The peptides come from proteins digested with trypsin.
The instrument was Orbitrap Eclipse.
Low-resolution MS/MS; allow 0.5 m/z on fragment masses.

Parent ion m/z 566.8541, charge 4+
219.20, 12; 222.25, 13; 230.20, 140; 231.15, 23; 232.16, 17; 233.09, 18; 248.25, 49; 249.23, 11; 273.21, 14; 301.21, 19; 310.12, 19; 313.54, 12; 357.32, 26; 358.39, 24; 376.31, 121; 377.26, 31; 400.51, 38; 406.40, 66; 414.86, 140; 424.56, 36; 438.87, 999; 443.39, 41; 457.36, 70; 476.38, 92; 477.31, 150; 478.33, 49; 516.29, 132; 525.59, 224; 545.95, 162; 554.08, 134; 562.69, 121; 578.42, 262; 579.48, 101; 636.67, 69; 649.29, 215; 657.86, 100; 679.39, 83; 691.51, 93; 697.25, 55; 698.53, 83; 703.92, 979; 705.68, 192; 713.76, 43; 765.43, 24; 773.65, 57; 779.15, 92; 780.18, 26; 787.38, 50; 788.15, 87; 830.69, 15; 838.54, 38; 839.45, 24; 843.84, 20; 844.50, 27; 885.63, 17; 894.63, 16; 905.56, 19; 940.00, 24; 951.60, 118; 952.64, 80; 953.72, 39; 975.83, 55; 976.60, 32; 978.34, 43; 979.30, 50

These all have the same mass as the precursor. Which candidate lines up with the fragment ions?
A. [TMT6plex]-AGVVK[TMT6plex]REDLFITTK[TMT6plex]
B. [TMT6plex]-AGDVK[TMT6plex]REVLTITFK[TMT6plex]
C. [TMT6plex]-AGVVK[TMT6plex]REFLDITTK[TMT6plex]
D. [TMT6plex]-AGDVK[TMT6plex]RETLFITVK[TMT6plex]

A, peptide [TMT6plex]-AGVVK[TMT6plex]REDLFITTK[TMT6plex].

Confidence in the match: confident, 99%
Ions assigned:
b8^3: 438.87
y3: 578.42
b10^3 or y7-NH3^2: 525.59
y2: 477.31
y1: 376.31
parent-H2O^4: 562.69
y6: 951.60
y3 iso1: 579.48
b8^2: 657.86
y4: 691.51
y6^2 or b9^3: 476.38
y6 iso1: 952.64
b3: 457.36
y2 iso1: 478.33
y5: 838.54
y1 iso1: 377.26
y5 iso1: 839.45
b1: 301.21